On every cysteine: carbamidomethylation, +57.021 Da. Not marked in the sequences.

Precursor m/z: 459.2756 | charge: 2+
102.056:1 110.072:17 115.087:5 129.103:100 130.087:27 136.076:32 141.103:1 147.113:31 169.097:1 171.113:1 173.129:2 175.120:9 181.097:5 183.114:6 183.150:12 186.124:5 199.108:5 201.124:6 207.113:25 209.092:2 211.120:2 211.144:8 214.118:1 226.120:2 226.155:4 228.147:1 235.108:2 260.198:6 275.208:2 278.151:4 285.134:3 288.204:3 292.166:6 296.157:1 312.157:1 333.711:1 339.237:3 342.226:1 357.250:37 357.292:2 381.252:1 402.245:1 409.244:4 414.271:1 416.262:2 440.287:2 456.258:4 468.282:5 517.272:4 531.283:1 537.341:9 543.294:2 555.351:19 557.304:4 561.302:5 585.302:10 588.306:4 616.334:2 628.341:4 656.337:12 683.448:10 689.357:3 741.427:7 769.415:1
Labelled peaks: y1 = 147.113, y2 = 260.198, y3 = 357.250, y5 = 555.351, y6 = 683.448, y6++ = 342.226, b2 = 235.108, b5 = 561.302, y1-H2O = 129.103, y1-NH3 = 130.087, y3-H2O = 339.237, y4-H2O = 440.287, y5-H2O = 537.341, y6-NH3++ = 333.711, b5-H2O = 543.294, a2 = 207.113, internal PT-CO = 171.113, internal PT-H2O = 181.097, internal PI-CO = 183.150, internal PT = 199.108, internal PI = 211.144, internal KP = 226.155, internal YK = 292.166, internal PTPI = 409.244, Y immonium = 136.076
Best match: AYKPTPIK, probability 99%
Mods: none; Precursor mass error: -1.7 ppm; Matched intensity: 71%; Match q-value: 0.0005; Protein match: ATP synthase subunit H (NCU03199, Q7SGX0); Location: 48-55; Precursor neutral mass: 916.537 Da; Stretches of unproven order: A1-Y2, P4-T5

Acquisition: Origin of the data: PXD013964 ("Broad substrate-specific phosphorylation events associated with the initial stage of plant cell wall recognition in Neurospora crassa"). Sample origin: Neurospora crassa. The sample: strain: FGSC 2489; genotype: wild type; medium: Vogel's salts, pre-grown on 2% sucrose; treatment: D-xylose; dose: 2 mM; time: 2 minute. Digested with trypsin. The mass spectrometer was Q Exactive.